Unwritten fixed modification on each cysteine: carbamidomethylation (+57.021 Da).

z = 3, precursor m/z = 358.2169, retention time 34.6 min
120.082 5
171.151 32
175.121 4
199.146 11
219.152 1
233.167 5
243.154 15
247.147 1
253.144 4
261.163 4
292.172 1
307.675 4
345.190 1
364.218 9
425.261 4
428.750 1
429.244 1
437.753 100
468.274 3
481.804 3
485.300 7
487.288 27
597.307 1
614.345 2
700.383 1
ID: VVFLEPGRR, 99%
PTMs: none | Molecular formula: C49H81N15O12 | Calculated mass: 1071.6189 Da | Explained intensity: 94% | Cleavages seen: 6 of 8 | Taxon: Homo sapiens
Ions assigned: {"120.082": "Imm-F", "171.151": "a2", "175.121": "y1", "199.146": "b2", "219.152": "int VF-CO", "233.167": "int FL-CO", "243.154": "y4++", "247.147": "int VF", "261.163": "int FL", "292.172": "y7+++", "307.675": "y5++", "364.218": "y6++", "428.750": "y7-H2O++", "429.244": "y7-NH3++", "437.753": "y7++", "468.274": "y4-NH3", "485.300": "y4", "487.288": "y8++", "614.345": "y5"}

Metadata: The sample was obtained from Homo sapiens. The spectra were recorded with HCD fragmentation.